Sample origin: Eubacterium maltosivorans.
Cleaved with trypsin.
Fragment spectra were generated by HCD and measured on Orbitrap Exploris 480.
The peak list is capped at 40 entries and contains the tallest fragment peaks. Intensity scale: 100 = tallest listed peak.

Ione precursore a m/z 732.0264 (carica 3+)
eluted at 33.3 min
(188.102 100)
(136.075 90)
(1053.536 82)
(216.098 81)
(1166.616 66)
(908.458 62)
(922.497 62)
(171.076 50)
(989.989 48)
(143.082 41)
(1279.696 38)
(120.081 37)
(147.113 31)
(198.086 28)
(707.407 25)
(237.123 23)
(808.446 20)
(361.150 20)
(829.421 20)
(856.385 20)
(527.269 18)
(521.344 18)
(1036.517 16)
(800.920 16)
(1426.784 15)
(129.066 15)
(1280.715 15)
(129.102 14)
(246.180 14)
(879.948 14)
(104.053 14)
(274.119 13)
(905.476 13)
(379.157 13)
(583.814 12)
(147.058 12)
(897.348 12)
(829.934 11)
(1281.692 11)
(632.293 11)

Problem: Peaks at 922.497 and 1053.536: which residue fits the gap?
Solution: Here the gap is 131.039, a match for methionine (M) with its residue mass of 131.040.

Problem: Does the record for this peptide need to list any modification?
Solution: Yes. To report: propionamide on C7.

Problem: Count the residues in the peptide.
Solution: 19 residues in total.

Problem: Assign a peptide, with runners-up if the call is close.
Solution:
1. NTYGTGC(pam)FLLMNTGEKFVK (confidence 90%)

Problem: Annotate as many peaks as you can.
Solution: a2 188.102; Y immonium 136.075; y9 1053.536; b2 216.098; y10 1166.616; y16++ 908.458; y8 922.497; y17++ 989.989; y11 1279.696; F immonium 120.081; y1 147.113; b2-H2O 198.086; y6 707.407; y7 808.446; b3-H2O 361.150; y14++ 829.421; y9++ 527.269; y4 521.344; y9-NH3 1036.517; y13++ 800.920; y12 1426.784; y1-H2O 129.102; y2 246.180; y15++ 879.948; M immonium 104.053; y8-NH3 905.476; b3 379.157; y10++ 583.814; b8-H2O 897.348

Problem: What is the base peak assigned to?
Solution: Identity of m/z 188.102: a2 - the first 2 residues (NT), charge 1+, minus CO.

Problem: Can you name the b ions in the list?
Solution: b2 and b3.

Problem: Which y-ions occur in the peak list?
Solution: y1, y2, y4, y6, y7, y8, y9, y10, y11, y12, y13, y14, y15, y16 and y17.